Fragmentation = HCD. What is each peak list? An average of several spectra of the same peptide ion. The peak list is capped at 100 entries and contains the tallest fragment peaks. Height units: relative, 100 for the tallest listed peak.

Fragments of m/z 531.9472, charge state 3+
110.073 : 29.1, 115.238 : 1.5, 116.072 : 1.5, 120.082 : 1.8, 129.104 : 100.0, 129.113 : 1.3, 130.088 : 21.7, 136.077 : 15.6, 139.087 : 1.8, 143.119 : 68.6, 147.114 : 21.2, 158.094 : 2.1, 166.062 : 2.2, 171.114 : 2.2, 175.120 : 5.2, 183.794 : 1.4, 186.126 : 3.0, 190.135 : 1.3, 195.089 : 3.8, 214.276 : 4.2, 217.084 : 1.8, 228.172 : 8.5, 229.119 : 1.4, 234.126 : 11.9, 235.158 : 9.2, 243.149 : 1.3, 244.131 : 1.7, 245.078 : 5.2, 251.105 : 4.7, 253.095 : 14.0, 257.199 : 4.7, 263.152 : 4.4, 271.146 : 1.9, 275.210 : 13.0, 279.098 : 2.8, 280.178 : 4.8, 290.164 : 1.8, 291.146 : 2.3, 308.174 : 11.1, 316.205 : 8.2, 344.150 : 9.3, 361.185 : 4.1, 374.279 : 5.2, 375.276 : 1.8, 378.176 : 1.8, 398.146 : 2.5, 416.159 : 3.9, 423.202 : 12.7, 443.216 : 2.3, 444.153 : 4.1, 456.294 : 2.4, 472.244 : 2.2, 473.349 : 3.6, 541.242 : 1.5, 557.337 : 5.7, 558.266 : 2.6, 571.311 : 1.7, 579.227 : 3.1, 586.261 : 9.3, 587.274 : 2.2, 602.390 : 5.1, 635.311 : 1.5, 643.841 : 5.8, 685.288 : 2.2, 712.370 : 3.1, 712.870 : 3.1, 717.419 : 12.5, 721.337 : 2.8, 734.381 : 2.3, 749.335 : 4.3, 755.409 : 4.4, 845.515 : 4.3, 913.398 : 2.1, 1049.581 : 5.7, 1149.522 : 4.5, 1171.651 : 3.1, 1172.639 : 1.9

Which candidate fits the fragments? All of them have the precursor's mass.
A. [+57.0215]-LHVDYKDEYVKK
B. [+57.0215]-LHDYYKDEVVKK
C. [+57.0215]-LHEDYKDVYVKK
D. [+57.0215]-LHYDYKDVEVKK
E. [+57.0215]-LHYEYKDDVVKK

Chosen: B ([+57.0215]-LHDYYKDEVVKK).

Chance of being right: 90%
Not ruled out: LH[+57.0215]DYYKDEVVKK, probability 5%
Fragment annotation under the best match:
m/z 147.114: y1
m/z 275.210: y2
m/z 374.279: y3
m/z 473.349: y4
m/z 602.390: y5
m/z 717.419: y6
m/z 845.515: y7
m/z 1171.651: y9
m/z 643.841: y10^2
m/z 712.370: y11^2
m/z 171.114: b1
m/z 308.174: b2
m/z 423.202: b3
m/z 586.261: b4
m/z 749.335: b5
m/z 129.104: y1-18
m/z 130.088: y1-17
m/z 257.199: y2-18
m/z 290.164: b2-18
m/z 143.119: a1
m/z 280.178: a2
m/z 558.266: a4
m/z 721.337: a5
m/z 217.084: internal DE-28
m/z 228.172: internal VK
m/z 229.119: internal EV
m/z 244.131: internal KD
m/z 245.078: internal DE
m/z 251.105: internal DY-28
m/z 253.095: internal HD
m/z 279.098: internal DY
m/z 344.150: internal DEV
m/z 416.159: internal HDY
m/z 443.216: internal DEVV
m/z 472.244: internal KDEV
m/z 579.227: internal HDYY
m/z 110.073: Imm-H
m/z 136.077: Imm-Y
m/z 375.276: y3+i
m/z 587.274: b4+i
m/z 712.870: y11^2+i
m/z 1172.639: y9+i